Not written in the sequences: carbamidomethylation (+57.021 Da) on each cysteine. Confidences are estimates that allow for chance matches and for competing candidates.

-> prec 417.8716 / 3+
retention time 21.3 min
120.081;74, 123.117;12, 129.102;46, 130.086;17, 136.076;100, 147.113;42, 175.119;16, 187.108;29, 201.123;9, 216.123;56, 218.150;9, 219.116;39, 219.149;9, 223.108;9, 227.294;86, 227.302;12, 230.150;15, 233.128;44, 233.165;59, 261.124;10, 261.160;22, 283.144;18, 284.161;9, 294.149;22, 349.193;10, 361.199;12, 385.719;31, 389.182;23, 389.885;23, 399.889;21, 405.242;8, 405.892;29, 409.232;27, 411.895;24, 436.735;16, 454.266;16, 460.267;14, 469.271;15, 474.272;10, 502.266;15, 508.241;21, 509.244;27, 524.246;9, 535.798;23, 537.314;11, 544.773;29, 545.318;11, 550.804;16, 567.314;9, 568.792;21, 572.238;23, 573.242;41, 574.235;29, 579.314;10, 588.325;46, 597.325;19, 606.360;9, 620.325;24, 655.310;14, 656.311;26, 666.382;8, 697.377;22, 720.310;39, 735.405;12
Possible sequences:
* YSEHFLQEAK (99%)
Elemental formula: C57H82N14O18; Theoretical neutral mass: 1250.5932 Da; Mass error: -0.1 ppm; Cleavages seen: 6 of 9; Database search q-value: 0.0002; Protein: Glycosyltransferase 8 domain-containing protein 2 (GLT8D2, Q9H1C3); Protein positions: 301-310; Neutral mass: 1250.593 Da
Fragment annotation:
120.081: Imm-F
129.102: y1-H2O+
130.086: y1-NH3+
136.076: Imm-Y
147.113: y1+
201.123: y2-NH3+
218.150: y2+
223.108: a2+
389.182: b6++
436.735: y7++
544.773: y9++
735.405: y6+

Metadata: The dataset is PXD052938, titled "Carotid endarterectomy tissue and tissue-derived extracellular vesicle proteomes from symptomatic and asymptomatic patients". Organism of origin: Homo sapiens. The sample was digested using trypsin. How were the spectra acquired? On Orbitrap Exploris 480, using HCD.